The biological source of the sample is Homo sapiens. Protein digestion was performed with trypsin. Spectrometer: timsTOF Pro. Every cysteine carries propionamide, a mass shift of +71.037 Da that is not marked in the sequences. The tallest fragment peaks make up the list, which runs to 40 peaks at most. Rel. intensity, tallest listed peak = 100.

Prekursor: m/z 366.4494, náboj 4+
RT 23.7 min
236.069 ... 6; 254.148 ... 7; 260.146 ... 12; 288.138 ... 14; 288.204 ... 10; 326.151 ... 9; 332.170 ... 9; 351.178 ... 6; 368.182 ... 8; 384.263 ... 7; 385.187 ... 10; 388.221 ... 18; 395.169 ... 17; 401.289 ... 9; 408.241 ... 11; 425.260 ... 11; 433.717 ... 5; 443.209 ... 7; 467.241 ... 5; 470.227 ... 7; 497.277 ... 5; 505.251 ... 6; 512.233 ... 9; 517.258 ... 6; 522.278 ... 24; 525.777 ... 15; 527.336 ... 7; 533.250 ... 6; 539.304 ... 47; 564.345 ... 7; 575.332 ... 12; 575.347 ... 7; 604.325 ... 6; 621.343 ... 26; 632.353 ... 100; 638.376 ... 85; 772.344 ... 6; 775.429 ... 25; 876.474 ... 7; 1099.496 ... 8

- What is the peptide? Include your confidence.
  #1 LEGISSTHVNHLR (99%)

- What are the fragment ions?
  y5 638.376
y4 539.304
y5-NH3 621.343
y6 775.429
y4-NH3 522.278
y6++ 388.221
y9++ 525.777
y3-NH3 408.241
y3 425.260
y2 288.204
y7 876.474
internal HVN 351.178
y9-NH3++ 517.258

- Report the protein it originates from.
  Endophilin-B2 (SH3GLB2, Q9NR46), residues 239 to 251.

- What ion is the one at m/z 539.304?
  The ion y4 accounts for m/z 539.304: the last 4 residues (NHLR), charge 1+.

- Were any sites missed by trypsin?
  It has none.

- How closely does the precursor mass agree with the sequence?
  The mass error is -0.2 ppm, as the calculated m/z is 366.4495.